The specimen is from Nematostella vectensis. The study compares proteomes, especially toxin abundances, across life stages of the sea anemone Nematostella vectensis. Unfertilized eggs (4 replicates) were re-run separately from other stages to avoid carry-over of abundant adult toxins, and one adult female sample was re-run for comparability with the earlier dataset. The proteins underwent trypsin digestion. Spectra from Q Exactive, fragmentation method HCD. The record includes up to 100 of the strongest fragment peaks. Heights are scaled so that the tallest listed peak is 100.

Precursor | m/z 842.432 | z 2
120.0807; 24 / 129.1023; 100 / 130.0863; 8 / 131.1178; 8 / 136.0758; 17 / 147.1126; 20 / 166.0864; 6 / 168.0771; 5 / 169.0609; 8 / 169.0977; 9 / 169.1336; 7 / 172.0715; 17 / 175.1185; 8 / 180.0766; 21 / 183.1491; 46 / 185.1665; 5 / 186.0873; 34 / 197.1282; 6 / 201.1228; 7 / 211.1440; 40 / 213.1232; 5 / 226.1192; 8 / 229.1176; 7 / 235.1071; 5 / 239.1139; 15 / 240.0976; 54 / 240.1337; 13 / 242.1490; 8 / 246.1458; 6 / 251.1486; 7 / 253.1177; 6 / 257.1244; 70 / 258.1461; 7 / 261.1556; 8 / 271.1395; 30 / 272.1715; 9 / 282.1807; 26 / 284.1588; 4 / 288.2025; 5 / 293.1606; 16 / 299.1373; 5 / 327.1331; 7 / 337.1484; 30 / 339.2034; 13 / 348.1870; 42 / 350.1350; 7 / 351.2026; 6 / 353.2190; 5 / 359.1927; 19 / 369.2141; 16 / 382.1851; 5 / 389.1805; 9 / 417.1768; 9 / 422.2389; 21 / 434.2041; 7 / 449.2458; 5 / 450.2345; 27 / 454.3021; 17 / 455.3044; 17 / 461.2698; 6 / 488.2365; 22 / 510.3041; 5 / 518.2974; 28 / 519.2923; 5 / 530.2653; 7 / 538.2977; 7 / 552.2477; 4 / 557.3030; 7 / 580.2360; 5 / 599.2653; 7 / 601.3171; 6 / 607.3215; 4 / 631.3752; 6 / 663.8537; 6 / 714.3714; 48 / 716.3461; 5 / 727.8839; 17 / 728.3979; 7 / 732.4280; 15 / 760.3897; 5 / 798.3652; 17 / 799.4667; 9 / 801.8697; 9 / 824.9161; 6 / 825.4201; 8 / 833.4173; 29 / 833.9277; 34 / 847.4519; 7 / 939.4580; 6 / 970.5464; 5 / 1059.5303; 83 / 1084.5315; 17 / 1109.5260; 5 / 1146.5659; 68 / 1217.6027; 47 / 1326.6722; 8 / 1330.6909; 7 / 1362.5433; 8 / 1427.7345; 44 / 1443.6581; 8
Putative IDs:
1) QGAPLASPDDTLGISNK 99%
Mods: none; Elemental formula: C71H118N20O27; Calculated mass: 1682.8475 Da; Cleavages seen: 14 of 16; Organism: Nematostella vectensis; Precursor neutral mass: 1682.849 Da; Order not fixed by the main ion series: Q1-G2, P8-D9
Assignments: y1 +K = 147.1126; y2 +N = 261.1556; y3 +S = 348.1870; y4 +I = 461.2698; y5 +G = 518.2974; y6 +L = 631.3752; y7 +T = 732.4280; y8 +D = 847.4519; y10 +PD = 1059.5303; y10^2 = 530.2653; y11 +S = 1146.5659; y12 +A = 1217.6027; y13 +L = 1330.6909; y14 +P = 1427.7345; y14^2 = 714.3714; b2 +QG = 186.0873; b3 +A = 257.1244; b6 +PLA = 538.2977; y1-18 = 129.1023; y1-17 = 130.0863; b2-18 = 168.0771; b2-17 = 169.0609; b3-18 = 239.1139; b3-17 = 240.0976; b4-17 = 337.1484; b5-18 = 449.2458; b5-17 = 450.2345; b7-18 = 607.3215; a6 = 510.3041; precursor-18^2 = 833.4173; internal-AP = 169.0977; internal-PL-28 = 183.1491; internal-IS = 201.1228; internal-PL = 211.1440; internal-GAP = 226.1192; internal-GIS-18 = 240.1337; internal-GIS = 258.1461; internal-APL = 282.1807; internal-GAPL = 339.2034; internal-APLA = 353.2190; internal-PLAS = 369.2141; internal-PDDTLG = 599.2653